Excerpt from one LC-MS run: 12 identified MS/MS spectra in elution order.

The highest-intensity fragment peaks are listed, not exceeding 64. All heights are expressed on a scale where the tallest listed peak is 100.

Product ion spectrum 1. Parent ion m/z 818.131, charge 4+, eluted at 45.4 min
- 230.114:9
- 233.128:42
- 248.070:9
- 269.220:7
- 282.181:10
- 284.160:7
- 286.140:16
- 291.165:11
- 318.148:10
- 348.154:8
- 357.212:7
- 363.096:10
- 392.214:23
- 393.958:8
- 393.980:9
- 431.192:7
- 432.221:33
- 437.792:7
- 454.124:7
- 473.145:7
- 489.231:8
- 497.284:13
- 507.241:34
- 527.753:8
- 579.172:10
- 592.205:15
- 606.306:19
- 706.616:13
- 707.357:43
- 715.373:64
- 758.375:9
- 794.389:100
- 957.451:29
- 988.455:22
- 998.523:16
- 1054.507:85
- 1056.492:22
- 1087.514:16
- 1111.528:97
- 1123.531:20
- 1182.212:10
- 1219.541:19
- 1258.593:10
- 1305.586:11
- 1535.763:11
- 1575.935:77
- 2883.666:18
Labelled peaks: 230.114 int(TQ), 248.070 int(SC(+57.02)), 291.165 y3, 348.154 int(PYS), 363.096 int(SC(+57.02)D), 392.214 y4, 489.231 y5-H2O, 507.241 y5, 527.753 y10^2+, 606.306 y6, 707.357 y7, 794.389 b7, 957.451 y9, 1054.507 y10, 1111.528 y11, 1123.531 b10, 1258.593 y12
Proposed sequence: TKSPNHEDITLTQSC(+57.02)DPSFGPYSTVDTSGK
Match probability: 90%

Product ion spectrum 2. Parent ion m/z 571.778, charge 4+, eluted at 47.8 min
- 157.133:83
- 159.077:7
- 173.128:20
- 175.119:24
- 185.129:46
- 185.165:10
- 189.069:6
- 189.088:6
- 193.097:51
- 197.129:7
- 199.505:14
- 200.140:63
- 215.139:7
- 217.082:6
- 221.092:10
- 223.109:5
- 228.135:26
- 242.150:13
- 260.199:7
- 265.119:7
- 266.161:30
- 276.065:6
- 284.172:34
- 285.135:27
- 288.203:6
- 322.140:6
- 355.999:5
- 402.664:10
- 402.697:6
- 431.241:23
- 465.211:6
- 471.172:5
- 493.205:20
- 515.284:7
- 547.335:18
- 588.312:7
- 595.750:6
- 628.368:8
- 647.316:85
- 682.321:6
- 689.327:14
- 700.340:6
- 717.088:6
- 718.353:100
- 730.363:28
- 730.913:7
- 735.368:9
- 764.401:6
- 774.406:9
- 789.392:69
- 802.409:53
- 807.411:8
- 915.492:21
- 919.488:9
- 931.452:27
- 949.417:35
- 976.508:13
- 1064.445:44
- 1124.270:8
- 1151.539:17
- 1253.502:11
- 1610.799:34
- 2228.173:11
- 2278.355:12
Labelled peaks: 157.133 a2, 159.077 int(TG), 185.129 b2, 189.069 int(GM), 189.088 int(SE-CO), 193.097 int(GY-CO), 217.082 int(SE), 221.092 int(GY), 242.150 b3, 265.119 int(YT), 266.161 y2-H2O, 276.065 int(DC(+57.02)), 284.172 y2, 285.135 int(FH), 322.140 int(GYT), 431.241 y3, 647.316 y5, 700.340 y6-H2O, 718.353 y6, 789.392 y7, 919.488 b9, 949.417 y8, 1064.445 y9
Proposed sequence: IAGYTGKVEIGMDC(+57.02)AASEFHK
Match probability: 90%

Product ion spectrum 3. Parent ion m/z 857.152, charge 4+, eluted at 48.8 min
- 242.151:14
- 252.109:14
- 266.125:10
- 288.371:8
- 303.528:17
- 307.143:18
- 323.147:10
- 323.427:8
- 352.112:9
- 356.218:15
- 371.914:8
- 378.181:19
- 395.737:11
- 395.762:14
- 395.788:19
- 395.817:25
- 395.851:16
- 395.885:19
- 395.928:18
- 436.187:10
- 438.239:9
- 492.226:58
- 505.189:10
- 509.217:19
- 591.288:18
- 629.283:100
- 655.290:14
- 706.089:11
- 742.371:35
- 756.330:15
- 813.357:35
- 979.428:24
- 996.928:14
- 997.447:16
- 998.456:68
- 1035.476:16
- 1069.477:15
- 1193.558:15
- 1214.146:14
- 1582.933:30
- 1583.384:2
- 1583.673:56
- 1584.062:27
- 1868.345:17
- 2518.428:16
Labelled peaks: 242.151 int(QL), 252.109 int(HN), 266.125 int(HQ), 307.143 y2, 323.147 int(HNA), 378.181 y3, 395.851 y10^3+, 492.226 y4, 509.217 b4-H2O, 591.288 b5-CH4SO, 629.283 y5, 655.290 b5, 742.371 y6, 756.330 b6, 813.357 b7, 979.428 b9-H2O, 997.447 b9, 1193.558 b11-H2O
Proposed sequence: (+42.01)-M(+15.99)ISHQTGPSITFPDRISAENDAEQLHNAC(+57.02)K
Match probability: 90%

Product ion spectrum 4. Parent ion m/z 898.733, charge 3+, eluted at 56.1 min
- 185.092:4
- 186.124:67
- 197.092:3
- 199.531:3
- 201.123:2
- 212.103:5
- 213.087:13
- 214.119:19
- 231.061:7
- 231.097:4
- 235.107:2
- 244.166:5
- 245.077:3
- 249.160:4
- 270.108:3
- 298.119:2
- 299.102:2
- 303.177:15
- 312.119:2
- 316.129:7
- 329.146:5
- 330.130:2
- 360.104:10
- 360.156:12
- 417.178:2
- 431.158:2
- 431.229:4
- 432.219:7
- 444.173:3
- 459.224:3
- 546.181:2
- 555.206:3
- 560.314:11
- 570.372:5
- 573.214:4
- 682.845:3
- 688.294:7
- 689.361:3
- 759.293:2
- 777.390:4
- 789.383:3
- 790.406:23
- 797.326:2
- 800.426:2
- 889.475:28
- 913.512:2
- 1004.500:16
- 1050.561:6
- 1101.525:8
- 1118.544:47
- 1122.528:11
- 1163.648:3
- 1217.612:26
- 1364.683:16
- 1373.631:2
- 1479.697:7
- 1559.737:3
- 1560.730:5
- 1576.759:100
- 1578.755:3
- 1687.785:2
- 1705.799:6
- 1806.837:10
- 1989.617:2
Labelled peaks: 185.092 int(PD-CO), 186.124 a2, 197.092 b2-NH3, 201.123 int(VT), 213.087 int(PD), 214.119 b2, 231.061 int(DD), 231.097 int(ET), 245.077 int(DE), 298.119 int(EW-H2O), 303.177 y2, 312.119 b3-NH3, 316.129 int(EW), 329.146 b3, 330.130 int(VDD), 360.104 int(DDE), 360.156 int(PDF), 417.178 int(WET), 431.158 int(DEW), 432.219 y3, 444.173 b4, 459.224 int(PDFV), 546.181 int(DDEW), 555.206 b5-H2O, 560.314 y4, 573.214 b5, 682.845 y11^2+, 688.294 int(PDFVND), 689.361 y5, 759.293 b6, 790.406 y6, 889.475 y7, 1004.500 y8, 1101.525 y9-NH3, 1118.544 y9, 1217.612 y10, 1364.683 y11, 1479.697 y12, 1559.737 y13-NH3, 1560.730 y13-NH3 M+1, 1576.759 y13, 1687.785 y14-H2O, 1705.799 y14, 1806.837 y15
Proposed sequence: NVDDEWETEPDFVNDVTEKEQR
Match probability: 99%
Probable second peptide in the scan: TDLAVTHEAASYNPNHITAQQYFSPNINTQIHLDDIGRPK (5+), giving 244.166 y2, 570.372 y5, 800.426 y7, 913.512 y8, 1163.648 y10, 1373.631 b13

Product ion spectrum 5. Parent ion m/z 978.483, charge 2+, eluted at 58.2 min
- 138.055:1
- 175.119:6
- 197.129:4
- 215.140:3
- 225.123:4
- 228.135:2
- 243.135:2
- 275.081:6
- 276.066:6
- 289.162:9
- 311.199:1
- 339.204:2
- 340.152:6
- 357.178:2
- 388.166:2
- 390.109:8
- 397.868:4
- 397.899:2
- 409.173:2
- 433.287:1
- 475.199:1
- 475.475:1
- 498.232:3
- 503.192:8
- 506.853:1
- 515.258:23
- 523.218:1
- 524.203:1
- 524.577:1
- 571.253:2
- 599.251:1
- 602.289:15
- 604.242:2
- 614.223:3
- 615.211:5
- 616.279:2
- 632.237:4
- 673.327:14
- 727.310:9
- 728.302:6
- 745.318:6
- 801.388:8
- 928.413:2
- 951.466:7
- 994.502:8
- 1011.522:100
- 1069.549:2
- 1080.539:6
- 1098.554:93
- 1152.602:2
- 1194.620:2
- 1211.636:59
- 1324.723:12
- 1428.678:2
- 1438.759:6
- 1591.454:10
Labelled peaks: 175.119 y1, 215.140 a2, 225.123 b2-H2O, 228.135 int(NL), 243.135 b2, 275.081 int(C(+57.02)N), 276.066 int(DC(+57.02)), 289.162 y2, 339.204 int(PLQ), 340.152 b3-H2O, 388.166 int(C(+57.02)NL), 390.109 int(DC(+57.02)N), 498.232 y4-NH3, 503.192 int(IDC(+57.02)N), 515.258 y4, 602.289 y5, 604.242 a5, 614.223 b5-H2O, 615.211 b5-NH3, 632.237 b5, 673.327 y6, 727.310 b6-H2O, 745.318 b6, 801.388 y7, 928.413 b8-NH3, 994.502 y9-NH3, 1011.522 y9, 1080.539 y10-H2O, 1098.554 y10, 1194.620 y11-NH3, 1211.636 y11, 1324.723 y12, 1438.759 y13
Proposed sequence: EIDC(+57.02)NLLSPLQASPENR
Match probability: 99%

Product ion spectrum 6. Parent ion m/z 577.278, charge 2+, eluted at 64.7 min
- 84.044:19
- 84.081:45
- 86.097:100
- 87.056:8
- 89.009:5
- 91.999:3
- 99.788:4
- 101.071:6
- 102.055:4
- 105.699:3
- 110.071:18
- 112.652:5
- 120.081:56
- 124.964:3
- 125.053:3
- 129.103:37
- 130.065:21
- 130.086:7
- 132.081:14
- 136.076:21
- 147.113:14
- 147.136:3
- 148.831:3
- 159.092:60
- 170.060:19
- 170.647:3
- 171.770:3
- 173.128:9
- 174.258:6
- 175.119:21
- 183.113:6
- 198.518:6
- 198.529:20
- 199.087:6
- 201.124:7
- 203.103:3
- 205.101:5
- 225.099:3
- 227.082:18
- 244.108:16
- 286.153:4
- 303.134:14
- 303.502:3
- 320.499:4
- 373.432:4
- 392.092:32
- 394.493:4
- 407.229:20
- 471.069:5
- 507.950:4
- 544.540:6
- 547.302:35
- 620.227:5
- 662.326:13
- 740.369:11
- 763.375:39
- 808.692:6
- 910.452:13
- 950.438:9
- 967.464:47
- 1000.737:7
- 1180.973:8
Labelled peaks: 84.044 Imm-Q-NH3, 86.097 Imm-L/I, 101.071 Imm-Q, 120.081 Imm-F, 159.092 Imm-W, 175.119 y1, 244.108 b2, 286.153 y2-NH3, 547.302 y4, 662.326 y5, 763.375 y6, 910.452 y7, 950.438 y8-NH3, 967.464 y8
Proposed sequence: WGFTDLMQR
Match probability: 99%

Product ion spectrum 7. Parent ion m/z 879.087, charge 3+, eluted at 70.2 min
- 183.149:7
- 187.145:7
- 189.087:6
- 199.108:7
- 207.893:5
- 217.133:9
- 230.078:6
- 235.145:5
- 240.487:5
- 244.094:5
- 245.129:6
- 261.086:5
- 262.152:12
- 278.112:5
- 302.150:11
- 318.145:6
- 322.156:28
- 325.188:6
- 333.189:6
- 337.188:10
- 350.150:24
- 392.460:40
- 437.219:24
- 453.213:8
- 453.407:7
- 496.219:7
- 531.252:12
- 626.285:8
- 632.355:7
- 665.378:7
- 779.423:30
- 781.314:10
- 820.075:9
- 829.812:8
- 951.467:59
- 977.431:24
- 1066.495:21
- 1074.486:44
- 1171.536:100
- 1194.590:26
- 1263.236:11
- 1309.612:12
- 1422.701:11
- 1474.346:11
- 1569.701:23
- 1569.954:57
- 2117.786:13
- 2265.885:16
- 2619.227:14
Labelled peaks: 217.133 a2, 230.078 int(GDG), 244.094 int(AGD), 245.129 b2, 302.150 b3, 318.145 int(PGY), 333.189 y3, 632.355 y5, 779.423 y6, 951.467 y8, 1066.495 y9, 1194.590 y10, 1309.612 y11, 1422.701 y12
Proposed sequence: FPGYYVAGDGSVLDKDGDFWITGR
Match probability: 90%

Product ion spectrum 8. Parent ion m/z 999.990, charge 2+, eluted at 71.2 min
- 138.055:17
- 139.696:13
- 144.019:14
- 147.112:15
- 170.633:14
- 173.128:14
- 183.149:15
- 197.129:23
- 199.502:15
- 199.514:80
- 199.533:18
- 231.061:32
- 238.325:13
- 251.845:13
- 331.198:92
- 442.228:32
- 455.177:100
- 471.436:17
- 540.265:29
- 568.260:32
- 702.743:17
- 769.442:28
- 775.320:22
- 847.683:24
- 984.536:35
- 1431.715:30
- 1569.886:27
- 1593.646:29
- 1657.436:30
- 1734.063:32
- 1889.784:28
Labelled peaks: 147.112 y1, 197.129 a2, 231.061 int(DD), 331.198 y3, 442.228 y4-H2O, 455.177 b4, 540.265 a5, 568.260 b5, 769.442 y7, 984.536 y9, 1431.715 y13
Proposed sequence: (-17.03)-QIDDISC(+57.02)SLTNPIVEPSK
Match probability: 90%

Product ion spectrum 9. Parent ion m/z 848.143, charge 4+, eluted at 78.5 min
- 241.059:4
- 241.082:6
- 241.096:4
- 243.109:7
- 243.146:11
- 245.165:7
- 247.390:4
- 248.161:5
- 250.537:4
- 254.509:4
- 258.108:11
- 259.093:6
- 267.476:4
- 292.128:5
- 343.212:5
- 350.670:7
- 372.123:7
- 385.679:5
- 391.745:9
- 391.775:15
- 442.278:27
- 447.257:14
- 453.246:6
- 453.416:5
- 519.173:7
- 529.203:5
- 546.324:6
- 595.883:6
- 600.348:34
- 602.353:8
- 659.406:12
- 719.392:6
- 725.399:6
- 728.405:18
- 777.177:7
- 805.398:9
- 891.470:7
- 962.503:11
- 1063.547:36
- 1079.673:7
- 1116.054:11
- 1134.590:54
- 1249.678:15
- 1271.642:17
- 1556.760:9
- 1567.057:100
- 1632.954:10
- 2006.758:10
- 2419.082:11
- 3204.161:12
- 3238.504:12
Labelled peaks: 372.123 b3-H2O, 442.278 y4, 519.173 b4, 600.348 y6, 728.405 y7, 891.470 y8, 962.503 y9, 1063.547 y10, 1134.590 y11, 1271.642 y12
Proposed sequence: EMEEIESNYQEVVFDYLHATAYQGTPLGR
Match probability: 90%

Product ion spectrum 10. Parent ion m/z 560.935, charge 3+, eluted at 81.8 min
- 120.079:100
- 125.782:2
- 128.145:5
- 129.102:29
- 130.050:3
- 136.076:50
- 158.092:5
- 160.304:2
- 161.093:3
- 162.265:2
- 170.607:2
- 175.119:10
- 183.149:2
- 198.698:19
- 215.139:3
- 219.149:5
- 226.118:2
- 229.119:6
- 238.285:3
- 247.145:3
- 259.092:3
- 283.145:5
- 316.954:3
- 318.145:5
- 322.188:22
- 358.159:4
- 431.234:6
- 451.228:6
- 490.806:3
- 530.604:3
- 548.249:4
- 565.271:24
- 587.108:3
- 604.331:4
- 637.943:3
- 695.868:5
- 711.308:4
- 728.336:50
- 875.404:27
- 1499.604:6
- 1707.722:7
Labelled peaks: 120.079 Imm-F, 136.076 Imm-Y, 158.092 y1-NH3, 161.093 a2, 175.119 y1, 219.149 int(FV-CO), 226.118 y3^2+, 229.119 int(VE), 247.145 int(FV), 259.092 int(EE), 318.145 b3-H2O, 322.188 y2, 358.159 int(VEE), 451.228 y3, 548.249 y4-NH3, 565.271 y4, 711.308 y5-NH3, 728.336 y5, 875.404 y6
Proposed sequence: TSFVEELFYNEFR
Match probability: 99%

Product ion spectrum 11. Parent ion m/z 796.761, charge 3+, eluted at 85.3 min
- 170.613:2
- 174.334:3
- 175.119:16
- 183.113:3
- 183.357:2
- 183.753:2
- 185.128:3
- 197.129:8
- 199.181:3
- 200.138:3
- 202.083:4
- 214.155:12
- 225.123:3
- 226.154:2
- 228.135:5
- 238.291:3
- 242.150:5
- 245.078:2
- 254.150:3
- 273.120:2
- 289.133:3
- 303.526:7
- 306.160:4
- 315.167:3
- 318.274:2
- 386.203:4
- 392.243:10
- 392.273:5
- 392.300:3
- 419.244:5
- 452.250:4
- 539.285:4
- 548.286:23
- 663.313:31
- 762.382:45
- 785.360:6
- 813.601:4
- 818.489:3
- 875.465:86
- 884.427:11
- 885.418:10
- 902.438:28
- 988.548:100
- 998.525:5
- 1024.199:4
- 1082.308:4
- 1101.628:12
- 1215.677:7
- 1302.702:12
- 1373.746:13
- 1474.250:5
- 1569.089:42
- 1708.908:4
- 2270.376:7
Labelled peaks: 175.119 y1, 185.128 int(IA), 200.138 int(IN-CO), 202.083 int(NS), 214.155 a2, 225.123 b2-NH3, 228.135 int(IN), 242.150 b2, 245.078 int(DE), 273.120 int(ASN), 289.133 y2-NH3, 306.160 y2, 315.167 int(INS), 386.203 int(IASN), 419.244 y3, 452.250 b4-NH3, 539.285 b5-NH3, 548.286 y4, 663.313 y5, 762.382 y6, 785.360 b7-H2O, 875.465 y7, 884.427 b8-H2O, 885.418 b8-NH3, 902.438 b8, 988.548 y8, 1101.628 y9, 1215.677 y10, 1302.702 y11, 1373.746 y12
Proposed sequence: QIINSC(+57.02)SVIASNILLVDEIMR
Match probability: 99%

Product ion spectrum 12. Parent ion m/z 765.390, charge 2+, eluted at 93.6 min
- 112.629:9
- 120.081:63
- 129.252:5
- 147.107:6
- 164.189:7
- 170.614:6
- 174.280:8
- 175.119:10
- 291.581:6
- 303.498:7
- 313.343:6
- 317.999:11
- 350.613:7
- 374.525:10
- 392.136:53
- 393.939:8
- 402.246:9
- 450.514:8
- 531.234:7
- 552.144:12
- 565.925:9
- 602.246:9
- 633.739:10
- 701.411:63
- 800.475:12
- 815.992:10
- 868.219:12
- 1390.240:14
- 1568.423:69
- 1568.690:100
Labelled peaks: 120.081 Imm-F, 175.119 y1, 402.246 y3, 602.246 b5, 701.411 y5, 800.475 y6
Proposed sequence: (-17.03)-QDLFDQVWINLR
Match probability: 90%

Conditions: The sample originates from Schistosoma mansoni. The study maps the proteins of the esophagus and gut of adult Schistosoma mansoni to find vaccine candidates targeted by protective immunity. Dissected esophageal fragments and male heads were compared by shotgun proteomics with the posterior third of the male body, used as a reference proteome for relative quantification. Proteolytic enzyme: trypsin.